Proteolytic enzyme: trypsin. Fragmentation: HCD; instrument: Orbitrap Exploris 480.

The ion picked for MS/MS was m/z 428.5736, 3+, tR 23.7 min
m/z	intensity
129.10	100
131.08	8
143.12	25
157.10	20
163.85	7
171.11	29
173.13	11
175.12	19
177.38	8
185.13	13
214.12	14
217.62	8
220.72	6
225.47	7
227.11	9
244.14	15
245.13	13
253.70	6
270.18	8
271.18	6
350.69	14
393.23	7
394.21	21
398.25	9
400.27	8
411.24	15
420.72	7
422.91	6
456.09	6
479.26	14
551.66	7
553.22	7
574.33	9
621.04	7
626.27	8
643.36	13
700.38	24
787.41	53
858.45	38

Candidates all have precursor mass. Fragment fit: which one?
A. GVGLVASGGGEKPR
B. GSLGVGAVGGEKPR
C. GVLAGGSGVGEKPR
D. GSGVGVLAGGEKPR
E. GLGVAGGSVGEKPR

A.

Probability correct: 99%
Peak annotations: a2 = 129.10; y8 = 787.41; y9 = 858.45; int. GL = 171.11; int. GL-28 = 143.12; y7 = 700.38; y8^2+ = 394.21; b2 = 157.10; y1 = 175.12; b3 = 214.12; y10^2+ = 479.26; y7^2+ = 350.69; y6 = 643.36; int. VGL = 270.18; y3 = 400.27; y9-18^2+ = 420.72